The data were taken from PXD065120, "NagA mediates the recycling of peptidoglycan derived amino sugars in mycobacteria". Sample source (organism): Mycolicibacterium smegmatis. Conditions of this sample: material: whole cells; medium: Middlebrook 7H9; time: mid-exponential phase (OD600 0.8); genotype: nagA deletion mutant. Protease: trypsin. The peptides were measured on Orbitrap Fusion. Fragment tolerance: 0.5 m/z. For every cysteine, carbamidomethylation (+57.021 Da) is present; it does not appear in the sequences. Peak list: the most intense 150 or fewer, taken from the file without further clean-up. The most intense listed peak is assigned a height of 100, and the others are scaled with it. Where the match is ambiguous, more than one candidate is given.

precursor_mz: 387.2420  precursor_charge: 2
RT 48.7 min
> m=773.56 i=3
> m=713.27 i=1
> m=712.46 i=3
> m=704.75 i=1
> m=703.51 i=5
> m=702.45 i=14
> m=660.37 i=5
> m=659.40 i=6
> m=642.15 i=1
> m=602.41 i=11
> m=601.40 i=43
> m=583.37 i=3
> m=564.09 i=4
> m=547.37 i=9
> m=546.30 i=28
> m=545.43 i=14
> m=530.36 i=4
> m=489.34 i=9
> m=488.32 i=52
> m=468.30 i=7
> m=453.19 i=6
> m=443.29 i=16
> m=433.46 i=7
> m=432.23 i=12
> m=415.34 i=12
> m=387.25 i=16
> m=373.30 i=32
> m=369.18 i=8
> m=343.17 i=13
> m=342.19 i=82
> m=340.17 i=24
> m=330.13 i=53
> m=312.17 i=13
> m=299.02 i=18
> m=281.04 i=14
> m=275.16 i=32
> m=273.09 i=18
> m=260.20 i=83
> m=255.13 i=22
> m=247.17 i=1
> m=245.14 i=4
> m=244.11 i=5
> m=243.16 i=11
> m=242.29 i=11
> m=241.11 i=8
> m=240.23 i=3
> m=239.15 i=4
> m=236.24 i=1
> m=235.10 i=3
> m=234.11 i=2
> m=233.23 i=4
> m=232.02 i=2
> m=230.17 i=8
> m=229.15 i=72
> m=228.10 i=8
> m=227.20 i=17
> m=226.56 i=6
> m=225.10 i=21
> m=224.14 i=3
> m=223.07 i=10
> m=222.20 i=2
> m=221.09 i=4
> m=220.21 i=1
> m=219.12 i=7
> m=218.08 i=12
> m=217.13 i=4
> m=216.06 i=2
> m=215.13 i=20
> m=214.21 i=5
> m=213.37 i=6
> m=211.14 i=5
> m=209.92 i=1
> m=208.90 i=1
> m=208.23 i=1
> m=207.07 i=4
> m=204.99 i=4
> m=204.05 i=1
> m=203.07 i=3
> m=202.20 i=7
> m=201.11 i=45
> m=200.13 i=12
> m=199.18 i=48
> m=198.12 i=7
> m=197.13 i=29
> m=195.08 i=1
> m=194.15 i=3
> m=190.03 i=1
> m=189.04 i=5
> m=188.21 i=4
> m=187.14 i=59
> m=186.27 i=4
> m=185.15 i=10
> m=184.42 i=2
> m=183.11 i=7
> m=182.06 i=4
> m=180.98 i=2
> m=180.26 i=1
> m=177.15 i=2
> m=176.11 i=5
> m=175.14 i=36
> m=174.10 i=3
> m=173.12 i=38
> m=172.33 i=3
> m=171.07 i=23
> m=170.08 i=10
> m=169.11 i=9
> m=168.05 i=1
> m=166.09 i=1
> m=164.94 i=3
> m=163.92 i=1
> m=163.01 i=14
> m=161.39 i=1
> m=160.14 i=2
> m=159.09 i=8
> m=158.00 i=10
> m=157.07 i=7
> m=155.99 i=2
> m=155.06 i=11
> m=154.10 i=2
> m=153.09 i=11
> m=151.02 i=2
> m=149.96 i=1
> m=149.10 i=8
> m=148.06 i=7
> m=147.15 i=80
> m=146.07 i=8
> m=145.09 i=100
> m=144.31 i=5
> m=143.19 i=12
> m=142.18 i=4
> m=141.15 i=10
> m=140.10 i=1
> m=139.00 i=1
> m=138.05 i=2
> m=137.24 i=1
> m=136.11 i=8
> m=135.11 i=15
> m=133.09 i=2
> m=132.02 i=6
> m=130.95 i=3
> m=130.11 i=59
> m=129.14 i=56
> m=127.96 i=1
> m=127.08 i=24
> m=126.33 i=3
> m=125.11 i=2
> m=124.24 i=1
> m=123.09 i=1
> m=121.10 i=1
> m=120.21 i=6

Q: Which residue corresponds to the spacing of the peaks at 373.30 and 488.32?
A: Subtraction gives 115.02, which matches the residue mass of aspartate (D) (115.03).

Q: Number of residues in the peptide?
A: Its length is 7 residues.

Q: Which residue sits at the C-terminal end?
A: Lysine [K].

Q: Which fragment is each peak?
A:
  147.15 y1 +K
  260.20 y2 +L
  373.30 y3 +L
  488.32 y4 +D
  601.40 y5 +L
  702.45 y6 +T
  173.12 b2 +AT
  129.14 y1-H2O
  583.37 y5-H2O
  155.06 b2-H2O
  145.09 a2
  489.34 y4 iso1
  602.41 y5 iso1
  703.51 y6 iso1

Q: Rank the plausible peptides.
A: ATLDLLK
Match probability: 99%